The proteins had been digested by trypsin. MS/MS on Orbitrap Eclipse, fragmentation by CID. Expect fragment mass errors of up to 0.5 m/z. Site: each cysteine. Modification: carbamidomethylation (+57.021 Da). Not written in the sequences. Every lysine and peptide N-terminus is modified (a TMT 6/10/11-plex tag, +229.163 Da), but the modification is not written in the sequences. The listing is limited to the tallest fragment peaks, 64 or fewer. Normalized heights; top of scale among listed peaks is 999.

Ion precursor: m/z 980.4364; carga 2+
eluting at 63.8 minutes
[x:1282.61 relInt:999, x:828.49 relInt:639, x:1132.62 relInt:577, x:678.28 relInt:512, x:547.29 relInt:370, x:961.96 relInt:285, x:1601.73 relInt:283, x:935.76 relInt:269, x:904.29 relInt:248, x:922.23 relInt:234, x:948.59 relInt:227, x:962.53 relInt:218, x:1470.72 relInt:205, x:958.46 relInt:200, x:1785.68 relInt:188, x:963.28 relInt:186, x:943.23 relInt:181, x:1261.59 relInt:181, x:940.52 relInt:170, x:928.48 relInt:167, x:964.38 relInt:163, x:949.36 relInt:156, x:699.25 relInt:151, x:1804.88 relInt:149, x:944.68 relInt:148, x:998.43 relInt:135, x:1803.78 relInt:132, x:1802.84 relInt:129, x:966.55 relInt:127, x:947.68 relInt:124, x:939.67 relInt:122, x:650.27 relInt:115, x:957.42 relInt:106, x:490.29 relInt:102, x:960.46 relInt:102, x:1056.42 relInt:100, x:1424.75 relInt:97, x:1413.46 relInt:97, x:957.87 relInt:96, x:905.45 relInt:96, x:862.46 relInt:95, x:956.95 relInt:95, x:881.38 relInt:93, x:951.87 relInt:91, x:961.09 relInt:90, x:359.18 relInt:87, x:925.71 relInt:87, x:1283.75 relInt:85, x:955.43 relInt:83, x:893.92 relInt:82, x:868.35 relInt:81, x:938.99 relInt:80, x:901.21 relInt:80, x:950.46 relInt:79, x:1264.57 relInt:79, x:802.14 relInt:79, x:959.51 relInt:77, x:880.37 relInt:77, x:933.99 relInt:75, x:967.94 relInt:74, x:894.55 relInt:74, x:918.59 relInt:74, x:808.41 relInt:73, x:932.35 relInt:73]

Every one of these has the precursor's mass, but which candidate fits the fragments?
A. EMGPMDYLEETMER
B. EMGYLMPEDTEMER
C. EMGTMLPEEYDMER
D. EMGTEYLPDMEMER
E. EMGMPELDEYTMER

EMGMPELDEYTMER, candidate E. Matched b and y fragment ions: 8 for A, 7 for B, 7 for C, 8 for D and 17 for E.

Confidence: 0.99
Fragment matches: 699.25: y5; 828.49: y6; 943.23: y7; 1056.42: y8; 1282.61: y10; 1413.46: y11; 1470.72: y12; 1601.73: y13; 359.18: b1; 490.29: b2; 547.29: b3; 678.28: b4; 904.29: b6; 1132.62: b8; 1261.59: b9; 1424.75: b10; 1785.68: b13; 1264.57: y10-18; 650.27: a4; 905.45: b6+i; 1283.75: y10+i